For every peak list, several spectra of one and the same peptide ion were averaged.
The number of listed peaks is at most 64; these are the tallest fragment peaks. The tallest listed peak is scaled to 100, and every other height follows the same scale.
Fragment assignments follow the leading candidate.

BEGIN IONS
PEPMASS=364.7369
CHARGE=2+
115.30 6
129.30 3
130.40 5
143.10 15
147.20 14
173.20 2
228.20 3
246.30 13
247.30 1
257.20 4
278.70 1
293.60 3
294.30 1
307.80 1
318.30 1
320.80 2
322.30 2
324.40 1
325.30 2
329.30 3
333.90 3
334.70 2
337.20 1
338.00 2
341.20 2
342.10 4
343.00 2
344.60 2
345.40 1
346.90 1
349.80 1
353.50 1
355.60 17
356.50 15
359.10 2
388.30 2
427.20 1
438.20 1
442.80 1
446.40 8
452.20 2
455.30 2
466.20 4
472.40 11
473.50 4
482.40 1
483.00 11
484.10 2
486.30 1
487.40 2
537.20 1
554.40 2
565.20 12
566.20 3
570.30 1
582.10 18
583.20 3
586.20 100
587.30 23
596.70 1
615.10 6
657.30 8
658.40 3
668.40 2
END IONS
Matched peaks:
b2: 143.10
y1: 147.20
y2-H2O: 228.20
y2: 246.30
b3: 257.20
y6++: 329.30
y3-H2O: 341.20
prec-H2O++: 355.60
b5-NH3: 466.20
y4: 472.40
y4 isotope: 473.50
b6-NH3: 565.20
b6-NH3 isotope: 566.20
y5: 586.20
y5 isotope: 587.30
y6: 657.30
y6 isotope: 658.40
ID: AANIIVK
Conf.: almost certain, 99%
Molecular formula: C33H61N9O9 | Matched intensity: 63% | Protein's organism: Escherichia coli | Residues whose order the peaks leave open: none

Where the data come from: The sample under study is from Escherichia coli. The fragmentation method was CID. Expect fragment mass errors of up to 0.5 m/z.